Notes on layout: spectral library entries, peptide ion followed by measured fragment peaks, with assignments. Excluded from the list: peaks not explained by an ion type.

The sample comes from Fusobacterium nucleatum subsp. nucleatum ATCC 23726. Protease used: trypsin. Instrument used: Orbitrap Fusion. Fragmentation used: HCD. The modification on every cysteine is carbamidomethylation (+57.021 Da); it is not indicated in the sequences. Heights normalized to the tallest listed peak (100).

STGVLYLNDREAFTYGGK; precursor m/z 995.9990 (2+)
171.077(22) <b2-H2O>
189.087(20) <b2>
204.135(45) <y2>
228.098(80) <b3-H2O>
246.109(46) <b3>
258.145(13) <int. TGV>
261.156(100) <y3>
277.155(12) <int. LY>
317.182(67) <a4>
327.167(16) <b4-H2O>
345.177(54) <b4>
424.220(62) <y4>
430.267(14) <a5>
440.252(16) <b5-H2O>
458.262(13) <b5>
525.268(31) <y5>
672.337(18) <y6>
767.374(15) <y13++>
1028.517(32) <y9>
1240.569(12) <y11-NH3>
1257.588(34) <y11>
1370.672(47) <y12>
1438.739(20) <a13>
1466.728(17) <b13>
1533.736(62) <y13>
1539.784(16) <a14>
1567.769(12) <b14>
1568.779(13) <b14 isotope>
1646.820(40) <y14>
Conf.: very strong